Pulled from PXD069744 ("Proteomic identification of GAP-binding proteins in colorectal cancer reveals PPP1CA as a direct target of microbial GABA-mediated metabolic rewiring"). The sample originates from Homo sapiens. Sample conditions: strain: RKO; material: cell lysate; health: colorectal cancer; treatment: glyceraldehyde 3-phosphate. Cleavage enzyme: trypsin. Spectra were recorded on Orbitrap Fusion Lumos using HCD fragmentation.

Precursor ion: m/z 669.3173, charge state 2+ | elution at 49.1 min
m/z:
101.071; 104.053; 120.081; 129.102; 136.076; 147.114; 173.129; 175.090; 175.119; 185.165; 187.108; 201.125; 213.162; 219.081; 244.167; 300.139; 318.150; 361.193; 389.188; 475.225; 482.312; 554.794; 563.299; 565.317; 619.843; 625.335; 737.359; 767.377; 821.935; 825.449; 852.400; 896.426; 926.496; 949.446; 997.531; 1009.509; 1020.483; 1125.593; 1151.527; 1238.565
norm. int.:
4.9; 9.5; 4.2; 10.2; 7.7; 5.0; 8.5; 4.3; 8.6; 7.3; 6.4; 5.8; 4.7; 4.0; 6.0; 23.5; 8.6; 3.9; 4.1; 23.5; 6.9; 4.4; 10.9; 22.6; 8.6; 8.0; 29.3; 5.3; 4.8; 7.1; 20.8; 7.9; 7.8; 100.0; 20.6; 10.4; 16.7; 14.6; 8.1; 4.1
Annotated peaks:
949.446 y9
737.359 y7
300.139 b3-18
475.225 y9^2
565.317 y5
852.400 y8
1020.483 y10
104.053 immonium M
175.119 y1
318.150 b3
1151.527 y11
136.076 immonium Y
187.108 b2
1238.565 y12
389.188 b4
219.081 internal SM
361.193 a4
Shortlist:
1. VSMAPDGN(+0.98)GGLYR (98%)
Mods: deamidation on N8 | Formula: C56H88N16O20S | Mass error: +8.9 ppm | Source protein: UDP-N-acetylhexosamine pyrophosphorylase (UAP1, Q16222) | Organism: Homo sapiens | Measured neutral mass: 1336.620 Da